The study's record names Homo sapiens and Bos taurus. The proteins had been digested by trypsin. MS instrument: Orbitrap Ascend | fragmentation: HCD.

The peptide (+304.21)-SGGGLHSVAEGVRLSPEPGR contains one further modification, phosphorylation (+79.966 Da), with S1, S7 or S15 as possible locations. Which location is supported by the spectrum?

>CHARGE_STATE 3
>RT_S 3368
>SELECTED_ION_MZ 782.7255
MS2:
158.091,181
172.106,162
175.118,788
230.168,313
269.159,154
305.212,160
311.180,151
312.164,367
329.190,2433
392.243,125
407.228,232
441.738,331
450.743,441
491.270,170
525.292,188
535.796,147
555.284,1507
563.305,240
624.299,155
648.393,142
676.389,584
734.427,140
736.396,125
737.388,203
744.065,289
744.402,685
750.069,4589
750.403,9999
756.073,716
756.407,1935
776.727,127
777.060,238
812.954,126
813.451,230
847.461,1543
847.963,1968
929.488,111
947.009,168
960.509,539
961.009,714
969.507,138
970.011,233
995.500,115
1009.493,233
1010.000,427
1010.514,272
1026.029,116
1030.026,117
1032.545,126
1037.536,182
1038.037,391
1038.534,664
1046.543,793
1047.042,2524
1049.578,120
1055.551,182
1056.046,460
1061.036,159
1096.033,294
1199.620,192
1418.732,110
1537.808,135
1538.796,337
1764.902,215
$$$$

Result: site S15, (+304.21)-SGGGLHSVAEGVRLS(+79.97)PEPGR. S15, not S7, is consistent with b(7)(2+) at 450.743, b(13)(2+) at 756.407 and b(10) at 1199.620. b(7)(2+) at 450.743, b(5) at 676.389 and b(13)(2+) at 756.407: consistent with S15, not with S1.

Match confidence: very strong
Peak identities: 158.09 (y(1)-17), 175.12 (y(1)), 305.21 (cleaved tag), 311.18 (y(3)-18), 312.16 (y(3)-17), 329.19 (y(3)), 392.24 (b(1)), 407.23 (b(6)(2+)), 441.74 (b(7)-18(2+)), 450.74 (b(7)(2+)), 491.27 (b(8)-18(2+)), 525.29 (y(10)-98(2+)), 535.80 (b(9)(2+)), 555.28 (y(5)), 563.31 (b(4)), 624.30 (y(6)-98), 648.39 (a(5)), 676.39 (b(5)), 737.39 (y(7)-98), 750.07 (prec-98(3+)), 750.40 (prec-98(3+) 13C), 756.41 (b(13)(2+)), 776.73 (prec-18(3+)), 777.06 (prec-17(3+)), 812.95 (b(14)(2+)), 813.45 (b(6)), 847.46 (b(15)-98(2+)), 847.96 (b(15)-98(2+) 13C), 960.51 (b(17)-98(2+)), 961.01 (b(17)-98(2+) 13C), 1009.49 (b(17)(2+)), 1010.00 (b(17)(2+) 13C), 1037.54 (b(19)-98(2+)), 1038.04 (b(19)-98(2+) 13C), 1038.53 (b(19)-98(2+) 13C2), 1049.58 (y(10)-98), 1199.62 (b(10))